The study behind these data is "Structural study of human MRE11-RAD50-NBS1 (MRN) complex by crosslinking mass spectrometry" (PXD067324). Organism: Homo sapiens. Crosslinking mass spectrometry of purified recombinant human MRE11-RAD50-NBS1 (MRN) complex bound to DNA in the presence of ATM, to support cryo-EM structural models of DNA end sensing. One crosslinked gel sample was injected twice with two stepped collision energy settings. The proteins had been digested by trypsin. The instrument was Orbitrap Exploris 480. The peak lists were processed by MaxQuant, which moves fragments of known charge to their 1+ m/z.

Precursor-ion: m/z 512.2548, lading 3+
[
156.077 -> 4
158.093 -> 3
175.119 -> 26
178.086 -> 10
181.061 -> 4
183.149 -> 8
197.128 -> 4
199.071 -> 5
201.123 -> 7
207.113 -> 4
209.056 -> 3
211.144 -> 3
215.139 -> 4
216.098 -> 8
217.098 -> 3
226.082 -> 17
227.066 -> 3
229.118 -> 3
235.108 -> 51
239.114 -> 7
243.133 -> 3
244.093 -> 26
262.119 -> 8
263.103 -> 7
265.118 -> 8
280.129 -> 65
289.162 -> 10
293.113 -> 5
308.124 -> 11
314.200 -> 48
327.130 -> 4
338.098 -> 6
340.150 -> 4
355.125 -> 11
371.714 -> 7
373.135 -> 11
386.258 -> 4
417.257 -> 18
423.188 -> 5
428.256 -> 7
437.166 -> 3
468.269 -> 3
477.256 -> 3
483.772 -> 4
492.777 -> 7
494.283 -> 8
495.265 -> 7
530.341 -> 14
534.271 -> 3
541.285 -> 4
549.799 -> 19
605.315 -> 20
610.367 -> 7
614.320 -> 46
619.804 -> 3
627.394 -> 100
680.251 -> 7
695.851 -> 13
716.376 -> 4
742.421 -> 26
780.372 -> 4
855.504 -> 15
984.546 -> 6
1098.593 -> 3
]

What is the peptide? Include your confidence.
(cam)-SYENELDPLKNR
Posterior probability: 0.85
Runners-up: none

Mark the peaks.
158.093 -> y1-NH3; 175.119 -> y1; 183.149 -> internal PL-CO; 201.123 -> internal LD-CO; 211.144 -> internal PL; 215.139 -> internal EL-CO; 216.098 -> internal EN-CO; 226.082 -> internal EN-H2O; 229.118 -> internal LD; 243.133 -> internal EL; 244.093 -> internal EN; 265.118 -> internal YE-CO; 280.129 -> a2; 289.162 -> y2; 293.113 -> internal YE; 308.124 -> b2; 314.200 -> y5++; 355.125 -> internal ENE-H2O; 371.714 -> y6++; 373.135 -> internal ENE; 417.257 -> y3; 428.256 -> y7++; 437.166 -> b3; 483.772 -> y8-H2O++; 492.777 -> y8++; 530.341 -> y4; 541.285 -> y9-NH3++; 549.799 -> y9++; 605.315 -> y10-H2O++; 610.367 -> y5-NH3; 614.320 -> y10++; 627.394 -> y5; 680.251 -> b5; 695.851 -> y11++; 742.421 -> y6; 855.504 -> y7; 984.546 -> y8; 1098.593 -> y9